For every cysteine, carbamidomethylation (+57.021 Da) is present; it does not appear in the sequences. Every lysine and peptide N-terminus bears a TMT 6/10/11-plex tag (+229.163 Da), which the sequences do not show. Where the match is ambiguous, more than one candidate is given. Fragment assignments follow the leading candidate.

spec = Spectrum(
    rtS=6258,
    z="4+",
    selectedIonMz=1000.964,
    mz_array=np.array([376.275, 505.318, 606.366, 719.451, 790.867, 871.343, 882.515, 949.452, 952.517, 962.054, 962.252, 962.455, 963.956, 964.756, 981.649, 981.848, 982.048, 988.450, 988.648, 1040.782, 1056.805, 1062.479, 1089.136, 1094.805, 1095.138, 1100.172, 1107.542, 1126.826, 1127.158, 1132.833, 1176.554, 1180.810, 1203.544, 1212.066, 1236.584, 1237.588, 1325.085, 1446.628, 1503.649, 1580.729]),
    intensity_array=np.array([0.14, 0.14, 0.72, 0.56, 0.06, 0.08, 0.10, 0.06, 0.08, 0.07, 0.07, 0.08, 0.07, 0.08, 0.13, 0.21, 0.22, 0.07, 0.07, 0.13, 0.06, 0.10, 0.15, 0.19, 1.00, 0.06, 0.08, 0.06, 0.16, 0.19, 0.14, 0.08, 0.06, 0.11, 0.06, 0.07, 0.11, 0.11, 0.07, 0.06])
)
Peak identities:
| m/z | ion |
|---|---|
| 376.275 | y1 |
| 505.318 | y2 |
| 606.366 | y3 |
| 719.451 | y4 |
| 882.515 | y5 |
| 1107.542 | b7 |
| 1176.554 | b16^2 |
| 1236.584 | b8 |
| 1237.588 | b8+i |
Putative peptide: LYEEEDVEDEVADDNKT(ph)DNENNYITEK (90%)
Theoretical neutral mass: 3999.8243 Da
Share of listed intensity explained: 33%
Backbone bonds with an ion: 8 of 26
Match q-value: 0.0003
Protein match: Atypical protein kinase, ABC-1 family, putative (PF3D7_1414500, A0A144A1E4)
Position in protein: 1057-1083
Taxon: Plasmodium falciparum
Measured neutral mass: 3999.827 Da
Order not fixed by the main ion series: L1-V7, D9-K16, T17-N22

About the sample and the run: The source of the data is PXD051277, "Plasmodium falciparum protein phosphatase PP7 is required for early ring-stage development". Sample species: Plasmodium falciparum 3D7. Experimental condition: strain: 3D7 DiCre PP7-HA:loxP; material: schizonts (saponin-lysed parasite pellet); medium: RPMI 1640 with Albumax II in human erythrocytes; extract: SMOAC phosphopeptide enrichment, basic reversed-phase fractionation; tmt channels: vehicle (DMSO) vs rapamycin-induced PP7 disruption, 5 each; fraction: fraction 4. Digestion: trypsin. Note that the data were acquired on Orbitrap Eclipse with CID fragmentation.